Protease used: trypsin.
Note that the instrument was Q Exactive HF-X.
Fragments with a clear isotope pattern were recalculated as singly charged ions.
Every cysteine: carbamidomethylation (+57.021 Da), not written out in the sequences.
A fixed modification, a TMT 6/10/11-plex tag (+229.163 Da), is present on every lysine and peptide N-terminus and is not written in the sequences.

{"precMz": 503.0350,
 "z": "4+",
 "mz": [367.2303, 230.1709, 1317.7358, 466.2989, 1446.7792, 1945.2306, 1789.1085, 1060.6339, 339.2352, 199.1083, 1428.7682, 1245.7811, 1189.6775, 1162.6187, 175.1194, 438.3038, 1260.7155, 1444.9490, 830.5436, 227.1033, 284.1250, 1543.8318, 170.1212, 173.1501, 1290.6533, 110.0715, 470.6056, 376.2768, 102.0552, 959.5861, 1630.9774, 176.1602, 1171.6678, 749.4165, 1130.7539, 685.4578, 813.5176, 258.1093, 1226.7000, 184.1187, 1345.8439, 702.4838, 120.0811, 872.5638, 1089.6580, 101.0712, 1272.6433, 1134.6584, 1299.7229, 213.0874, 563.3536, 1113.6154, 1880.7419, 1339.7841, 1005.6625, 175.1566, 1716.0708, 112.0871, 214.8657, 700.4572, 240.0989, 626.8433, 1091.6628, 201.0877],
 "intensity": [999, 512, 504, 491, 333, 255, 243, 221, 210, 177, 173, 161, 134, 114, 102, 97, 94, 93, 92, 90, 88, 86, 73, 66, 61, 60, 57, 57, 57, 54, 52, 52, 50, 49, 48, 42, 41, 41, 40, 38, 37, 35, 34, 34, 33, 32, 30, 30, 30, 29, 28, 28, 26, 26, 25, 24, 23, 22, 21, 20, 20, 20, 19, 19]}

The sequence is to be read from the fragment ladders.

Converting the precursor at m/z 503.0350 (4+) to neutral mass gives 2008.111 Da.

y ladder, read from the C-terminal end, beginning with water plus a proton (19.018):
y1 175.1194: +156.1016 = R
y(n) 702.4838: +527.3644 = a gap, left open
y(n) 830.5436: +128.0598 = Q
y(n) 959.5861: +129.0425 = E
y(n) 1060.6339: +101.0478 = T
y(n) 1189.6775: +129.0436 = E
y(n) 1260.7155: +71.0380 = A
y(n) 1317.7358: +57.0203 = G
y(n) 1446.7792: +129.0434 = E
y(n) 1543.8318: +97.0526 = P
Last y ion to MH+: 465.29 = a gap consistent with H + V, after taking off the terminal +229.16

Start at 1.007 (a proton) and follow the b series from the N-terminus:
b1 367.2303: +366.2230 = H with the terminal +229.16
b2 466.2989: +99.0686 = V
b3 563.3536: +97.0547 = P
b(n) 749.4165: +186.0629 = a gap consistent with W, or A + D, or E + G

Result: HVPEGAETEQ[527.3644 Da]R, incomplete where a mass is shown.

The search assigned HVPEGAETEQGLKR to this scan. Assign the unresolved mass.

- GLK(tmt): calculated 527.363, observed 527.3644
Whole peptide: calculated 2008.111 Da, measured 2008.111.

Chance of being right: 0.99
Fragment matches: b1 at 367.2303; whole tag at 230.1709; y10 at 1317.7358; b2 at 466.2989; y11 at 1446.7792; y7 at 1060.6339; a1 at 339.2352; int. PE-CO at 199.1083; y11-H2O at 1428.7682; y8 at 1189.6775; y1 at 175.1194; a2 at 438.3038; y9 at 1260.7155; y5 at 830.5436; int. PE at 227.1033; int. PEG at 284.1250; y12 at 1543.8318; immonium H at 110.0715; immonium E at 102.0552; y6 at 959.5861; y8-H2O at 1171.6678; b5 at 749.4165; y4-NH3 at 685.4578; y5-NH3 at 813.5176; int. EQ at 258.1093; b1 2+ at 184.1187; y4 at 702.4838; immonium Q at 101.0712; y10-H2O at 1299.7229; b3 at 563.3536; immonium R-NH3 at 112.0871; int. EQ-H2O at 240.0989; int. AE at 201.0877